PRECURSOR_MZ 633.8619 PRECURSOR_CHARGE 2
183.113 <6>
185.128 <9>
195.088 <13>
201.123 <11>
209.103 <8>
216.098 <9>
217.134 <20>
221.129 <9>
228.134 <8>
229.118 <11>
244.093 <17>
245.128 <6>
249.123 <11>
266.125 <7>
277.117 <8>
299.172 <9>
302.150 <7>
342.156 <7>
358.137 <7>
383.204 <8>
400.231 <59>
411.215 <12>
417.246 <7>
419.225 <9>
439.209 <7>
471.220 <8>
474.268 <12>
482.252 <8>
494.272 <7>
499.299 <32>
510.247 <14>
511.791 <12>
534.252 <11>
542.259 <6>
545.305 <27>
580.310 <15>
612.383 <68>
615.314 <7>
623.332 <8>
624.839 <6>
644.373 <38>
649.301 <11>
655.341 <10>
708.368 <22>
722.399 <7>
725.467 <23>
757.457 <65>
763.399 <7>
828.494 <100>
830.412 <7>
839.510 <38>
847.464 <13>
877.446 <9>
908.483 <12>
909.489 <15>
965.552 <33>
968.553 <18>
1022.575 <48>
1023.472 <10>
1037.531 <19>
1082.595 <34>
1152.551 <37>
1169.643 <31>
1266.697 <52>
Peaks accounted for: b2 at 185.13, b3 at 299.17, int(NEN) at 358.14, y3-17 at 383.20, y3 at 400.23, int(INEN) at 471.22, y4 at 499.30, b5 at 542.26, y5 at 612.38, b6 at 655.34, y6 at 725.47, y7 at 839.51, y8 at 968.55, y9 at 1082.60
Hits:
1) AINENIIVPQR (0.99)
Modified residues: none; Calculated monoisotopic mass: 1265.7092 Da; Share of listed intensity explained: 28%; Bonds covered: 7 of 10; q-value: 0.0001; Source protein: DNA mismatch repair protein MSH6 (MSH6, Q03834); Protein positions: 769-779; Organism: Saccharomyces cerevisiae; Precursor neutral mass: 1265.709 Da

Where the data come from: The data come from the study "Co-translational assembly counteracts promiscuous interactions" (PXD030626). Taxonomy: Saccharomyces cerevisiae. Experimental condition: material: affinity pull-down eluate. Cleaved with trypsin. Source instrument: Orbitrap Fusion Lumos. The software merged each recognised isotope cluster into one peak at charge 1.